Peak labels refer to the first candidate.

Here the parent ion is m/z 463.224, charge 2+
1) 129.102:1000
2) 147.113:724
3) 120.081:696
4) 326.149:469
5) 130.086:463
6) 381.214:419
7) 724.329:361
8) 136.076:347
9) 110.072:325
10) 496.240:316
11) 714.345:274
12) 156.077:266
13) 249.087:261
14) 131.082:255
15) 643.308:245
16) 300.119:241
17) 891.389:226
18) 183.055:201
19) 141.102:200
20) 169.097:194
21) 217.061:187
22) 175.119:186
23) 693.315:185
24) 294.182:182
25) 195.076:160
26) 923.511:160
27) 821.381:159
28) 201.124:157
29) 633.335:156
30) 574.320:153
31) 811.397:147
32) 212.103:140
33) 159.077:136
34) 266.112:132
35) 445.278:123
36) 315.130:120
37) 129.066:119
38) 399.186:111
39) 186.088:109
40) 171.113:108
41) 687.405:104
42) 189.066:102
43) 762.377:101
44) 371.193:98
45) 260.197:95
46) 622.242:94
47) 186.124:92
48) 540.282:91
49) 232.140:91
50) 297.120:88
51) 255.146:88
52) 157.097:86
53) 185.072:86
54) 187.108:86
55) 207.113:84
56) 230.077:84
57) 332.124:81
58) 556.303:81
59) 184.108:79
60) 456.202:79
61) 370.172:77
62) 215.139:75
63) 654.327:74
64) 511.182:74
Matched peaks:
120.081 → imm(F)
129.102 → y1-H2O
130.086 → y1-NH3
147.113 → y1
184.108 → a2
195.076 → b2-NH3
212.103 → b2
255.146 → a3
266.112 → b3-NH3
294.182 → y2
381.214 → y3
496.240 → y4
643.308 → y5
714.345 → y6
811.397 → y7
Interpretation: NPAFDSFK
Conf.: confident, 99%
Chemical formula: C43H60N10O13 | Theoretical neutral mass: 924.4341 Da | Intensity explained: 41% | Measured neutral mass: 924.433 Da | Stretches of unproven order: none

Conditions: The study's record names Spodoptera frugiperda and Trichoplusia ni. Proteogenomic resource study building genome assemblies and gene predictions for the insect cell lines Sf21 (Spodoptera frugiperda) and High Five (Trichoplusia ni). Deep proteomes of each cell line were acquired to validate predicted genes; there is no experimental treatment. Sample conditions: strain: Sf21; material: cells; extract: tryptic peptides, high pH reversed-phase prefractionated; method: MaxQuant Andromeda peak list, HCD FTMS. Protein cleavage by trypsin. Fragment peaks have been charge-reduced to 1+ wherever their charge could be determined.